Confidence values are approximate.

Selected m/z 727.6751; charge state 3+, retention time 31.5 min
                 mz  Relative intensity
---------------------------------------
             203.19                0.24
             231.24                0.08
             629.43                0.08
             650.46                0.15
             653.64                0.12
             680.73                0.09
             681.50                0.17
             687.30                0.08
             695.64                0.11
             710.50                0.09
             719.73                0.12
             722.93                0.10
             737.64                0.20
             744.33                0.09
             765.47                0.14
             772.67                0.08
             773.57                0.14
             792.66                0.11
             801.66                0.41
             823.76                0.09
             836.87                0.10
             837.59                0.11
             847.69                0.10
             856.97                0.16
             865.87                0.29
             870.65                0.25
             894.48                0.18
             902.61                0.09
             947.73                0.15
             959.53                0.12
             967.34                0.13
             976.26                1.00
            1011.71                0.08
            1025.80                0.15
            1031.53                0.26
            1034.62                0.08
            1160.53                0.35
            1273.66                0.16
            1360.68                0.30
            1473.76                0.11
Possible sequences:
  MVGYEGALSIEHEDSLTSSR, 0.99
Elemental formula: C91H145N25O35S
Intensity explained: 66%
Backbone bonds with an ion: 13 of 19
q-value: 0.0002
Measured neutral mass: 2180.003 Da
Fragment annotation: 650.46 [y6] | 765.47 [y7] | 894.48 [y8] | 1031.53 [y9] | 1160.53 [y10] | 1273.66 [y11] | 1360.68 [y12] | 680.73 [y12++] | 1473.76 [y13] | 737.64 [y13++] | 801.66 [y15++] | 865.87 [y16++] | 947.73 [y17++] | 976.26 [y18++] | 1025.80 [y19++] | 231.24 [b2] | 792.66 [y15-H2O++] | 856.97 [y16-H2O++] | 203.19 [a2]

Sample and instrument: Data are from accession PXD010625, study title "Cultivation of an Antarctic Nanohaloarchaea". Sample conditions: run type: fraction series; organism: Candidatus Nanohaloarchaeum antarcticus with Halorubrum lacusprofundi (enrichment co-culture); material: cells (whole cell protein extract); extract: SDS-PAGE gel slice, in-gel trypsin digest; fraction: gel slice below 52 kDa. The peptides come from proteins digested with trypsin. Source instrument: Orbitrap Fusion Lumos. Low-resolution MS/MS; allow 0.5 m/z on fragment masses.